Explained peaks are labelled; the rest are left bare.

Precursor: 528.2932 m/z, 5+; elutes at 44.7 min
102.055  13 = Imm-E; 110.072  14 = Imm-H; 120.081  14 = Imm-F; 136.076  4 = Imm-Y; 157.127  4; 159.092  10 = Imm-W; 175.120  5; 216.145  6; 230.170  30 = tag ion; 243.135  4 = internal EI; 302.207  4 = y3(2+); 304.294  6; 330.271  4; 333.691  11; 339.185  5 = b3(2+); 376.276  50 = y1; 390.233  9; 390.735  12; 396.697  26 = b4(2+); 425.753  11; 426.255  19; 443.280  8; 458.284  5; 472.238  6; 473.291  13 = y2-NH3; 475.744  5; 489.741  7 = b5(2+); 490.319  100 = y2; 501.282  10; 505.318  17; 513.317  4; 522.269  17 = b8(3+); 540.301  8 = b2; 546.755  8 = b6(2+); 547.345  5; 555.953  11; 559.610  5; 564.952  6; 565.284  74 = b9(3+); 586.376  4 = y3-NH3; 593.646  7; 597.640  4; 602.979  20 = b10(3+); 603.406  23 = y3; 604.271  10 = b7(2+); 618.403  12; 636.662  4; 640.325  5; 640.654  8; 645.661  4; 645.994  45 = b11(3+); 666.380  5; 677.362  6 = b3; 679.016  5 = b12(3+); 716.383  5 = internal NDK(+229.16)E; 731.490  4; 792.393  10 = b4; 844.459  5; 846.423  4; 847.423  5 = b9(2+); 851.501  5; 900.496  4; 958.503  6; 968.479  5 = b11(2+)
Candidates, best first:
1. (+229.16)-FYHDWNDK(+229.16)EIEVLNK(+229.16) - 99%
PTMs: a TMT 6/10/11-plex tag on the N-terminus, a TMT 6/10/11-plex tag on K8 and a TMT 6/10/11-plex tag on K15 | Formula: C114[13C]12H188N25[15N]3O33 | Monoisotopic mass: 2636.4207 Da | Explained intensity: 69% | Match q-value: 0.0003 | Protein's organism: Rattus norvegicus | Neutral mass: 2636.430 Da

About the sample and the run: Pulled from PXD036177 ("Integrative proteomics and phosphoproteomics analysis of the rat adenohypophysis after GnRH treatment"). Organism: Rattus norvegicus. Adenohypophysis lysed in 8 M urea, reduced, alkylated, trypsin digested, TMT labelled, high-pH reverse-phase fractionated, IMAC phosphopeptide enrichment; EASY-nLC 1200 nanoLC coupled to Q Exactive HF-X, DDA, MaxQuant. The sample: material: adenohypophysis; multiplexed conditions: negative control and GnRH (gonadorelin) treated. Proteolytic enzyme: trypsin. Method used for fragmentation: HCD.